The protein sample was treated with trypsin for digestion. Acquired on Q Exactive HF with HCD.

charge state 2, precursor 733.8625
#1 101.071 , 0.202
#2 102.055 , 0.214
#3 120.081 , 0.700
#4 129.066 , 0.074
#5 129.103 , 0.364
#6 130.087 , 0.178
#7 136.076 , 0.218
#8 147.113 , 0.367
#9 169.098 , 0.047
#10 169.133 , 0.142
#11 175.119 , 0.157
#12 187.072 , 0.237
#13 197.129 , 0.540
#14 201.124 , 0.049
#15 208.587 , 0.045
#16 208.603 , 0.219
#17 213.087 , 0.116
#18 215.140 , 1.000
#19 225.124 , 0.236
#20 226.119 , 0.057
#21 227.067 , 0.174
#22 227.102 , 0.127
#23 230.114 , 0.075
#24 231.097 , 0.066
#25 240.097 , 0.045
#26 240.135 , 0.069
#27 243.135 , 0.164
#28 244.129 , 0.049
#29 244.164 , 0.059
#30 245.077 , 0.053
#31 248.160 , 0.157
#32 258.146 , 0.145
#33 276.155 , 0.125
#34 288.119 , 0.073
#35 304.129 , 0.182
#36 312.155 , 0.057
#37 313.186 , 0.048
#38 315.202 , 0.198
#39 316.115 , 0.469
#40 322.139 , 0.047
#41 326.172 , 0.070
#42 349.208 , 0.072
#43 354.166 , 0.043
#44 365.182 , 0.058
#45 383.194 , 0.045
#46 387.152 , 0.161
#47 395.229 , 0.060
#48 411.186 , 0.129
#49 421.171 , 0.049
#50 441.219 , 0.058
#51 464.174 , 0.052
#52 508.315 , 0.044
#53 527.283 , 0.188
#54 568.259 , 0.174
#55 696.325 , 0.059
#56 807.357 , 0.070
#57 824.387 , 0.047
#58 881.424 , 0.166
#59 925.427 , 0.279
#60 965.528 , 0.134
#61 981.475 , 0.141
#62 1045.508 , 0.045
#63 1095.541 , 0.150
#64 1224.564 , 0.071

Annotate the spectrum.
147.113 y1 +K, 276.155 y2 +E, 568.259 y4 +YE, 696.325 y5 +Q, 824.387 y6 +Q, 925.427 y7 +T, 1095.541 y9 +GL, 1224.564 y10 +E, 243.135 b2 +EI, 129.103 y1-H2O, 130.087 y1-NH3, 258.146 y2-H2O, 807.357 y6-NH3, 225.124 b2-H2O, 354.166 b3-H2O, 411.186 b4-H2O, 881.424 b8-H2O, 102.055 a1, 215.140 a2, 421.171 int(QYE), 101.071 imm Q, 136.076 imm Y

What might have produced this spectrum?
{"EIEGLTQQYEEK": 0.99}

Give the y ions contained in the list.
y1, y2, y4, y5, y6, y7, y9 and y10.